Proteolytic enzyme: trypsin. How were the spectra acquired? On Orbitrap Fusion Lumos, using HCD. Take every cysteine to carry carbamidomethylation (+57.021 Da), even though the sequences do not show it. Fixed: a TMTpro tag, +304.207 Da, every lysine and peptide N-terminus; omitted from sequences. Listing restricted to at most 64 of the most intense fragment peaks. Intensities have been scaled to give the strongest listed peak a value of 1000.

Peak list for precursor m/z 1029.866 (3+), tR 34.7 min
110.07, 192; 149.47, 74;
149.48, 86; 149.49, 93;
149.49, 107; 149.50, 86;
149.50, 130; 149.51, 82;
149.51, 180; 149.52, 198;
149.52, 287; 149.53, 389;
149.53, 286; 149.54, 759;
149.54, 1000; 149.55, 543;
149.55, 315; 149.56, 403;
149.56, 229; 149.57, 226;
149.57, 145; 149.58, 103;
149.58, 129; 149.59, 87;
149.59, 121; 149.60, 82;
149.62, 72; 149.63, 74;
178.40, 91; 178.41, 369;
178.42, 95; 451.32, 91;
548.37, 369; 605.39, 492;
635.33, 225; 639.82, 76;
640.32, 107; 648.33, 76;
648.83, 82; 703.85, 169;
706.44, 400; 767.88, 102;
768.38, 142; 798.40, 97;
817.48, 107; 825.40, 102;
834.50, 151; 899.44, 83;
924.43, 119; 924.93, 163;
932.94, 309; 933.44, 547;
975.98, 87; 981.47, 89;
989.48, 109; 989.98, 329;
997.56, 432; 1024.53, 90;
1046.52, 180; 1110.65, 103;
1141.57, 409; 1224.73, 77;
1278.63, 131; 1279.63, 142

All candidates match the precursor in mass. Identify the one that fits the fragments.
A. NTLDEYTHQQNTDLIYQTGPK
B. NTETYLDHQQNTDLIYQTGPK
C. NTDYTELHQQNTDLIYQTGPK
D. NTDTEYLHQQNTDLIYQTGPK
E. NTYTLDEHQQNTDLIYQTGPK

Option C.

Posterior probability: 0.99
Fragment annotation:
  451.32 y(1)
  548.37 y(2)
  605.39 y(3)
  706.44 y(4)
  834.50 y(5)
  997.56 y(6)
  1110.65 y(7)
  635.33 b(3)
  798.40 b(4)
  899.44 b(5)
  1141.57 b(7)
  1278.63 b(8)
  639.82 b(8) 2+
  703.85 b(9) 2+
  767.88 b(10) 2+
  932.94 b(13) 2+
  989.48 b(14) 2+
  817.48 y(5)-NH3
  924.43 b(13)-NH3 2+
  110.07 imm H
  640.32 b(8) 2+ M+1
  768.38 b(10) 2+ M+1
  924.93 b(13)-NH3 2+ M+1
  933.44 b(13) 2+ M+1
  1279.63 b(8) M+1